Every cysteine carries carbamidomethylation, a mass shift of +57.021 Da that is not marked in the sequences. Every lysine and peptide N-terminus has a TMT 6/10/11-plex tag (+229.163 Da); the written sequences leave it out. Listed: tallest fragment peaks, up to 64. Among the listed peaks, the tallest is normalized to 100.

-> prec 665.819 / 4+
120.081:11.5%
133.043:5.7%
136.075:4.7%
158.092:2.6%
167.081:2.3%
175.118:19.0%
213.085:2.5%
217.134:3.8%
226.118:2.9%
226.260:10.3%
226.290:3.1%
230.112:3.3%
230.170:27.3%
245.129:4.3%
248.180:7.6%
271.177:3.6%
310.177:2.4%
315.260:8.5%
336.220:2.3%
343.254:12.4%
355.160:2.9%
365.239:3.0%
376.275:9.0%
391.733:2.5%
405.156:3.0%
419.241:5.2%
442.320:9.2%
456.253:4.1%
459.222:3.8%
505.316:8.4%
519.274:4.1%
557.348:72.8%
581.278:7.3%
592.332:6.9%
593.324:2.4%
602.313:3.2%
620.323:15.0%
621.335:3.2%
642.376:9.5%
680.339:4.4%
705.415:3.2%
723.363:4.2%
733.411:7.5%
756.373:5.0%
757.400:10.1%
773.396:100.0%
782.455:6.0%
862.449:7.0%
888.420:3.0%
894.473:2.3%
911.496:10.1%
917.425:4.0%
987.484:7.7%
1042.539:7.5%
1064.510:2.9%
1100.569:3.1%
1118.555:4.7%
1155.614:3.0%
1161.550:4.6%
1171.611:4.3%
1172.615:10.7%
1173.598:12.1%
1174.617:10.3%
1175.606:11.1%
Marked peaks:
immonium F	120.081
immonium C(cam)	133.043
tag ion	230.170
y(1)	376.275
y(5)^2	459.222
y(2)	505.316
b(3)	519.274
y(7)^2	581.278
a(4)	592.332
b(4)-H2O	602.313
b(4)	620.323
y(3)	642.376
a(5)	705.415
b(5)	733.411
y(4)	757.400
b(6)	862.449
y(5)	917.425
y(6)	1064.510
y(7)	1161.550
First choice: MTGTLETQFTCPFCN[+0.9840]HEK
Match probability: 99%
Monoisotopic mass: 2659.2486 Da; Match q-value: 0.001; Order not shown by the fragments: M1-G3, T7-C11

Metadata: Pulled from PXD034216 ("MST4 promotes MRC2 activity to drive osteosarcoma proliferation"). The sample was obtained from Homo sapiens. Proteolysis: trypsin. Note that the data were acquired on Orbitrap Fusion with HCD fragmentation.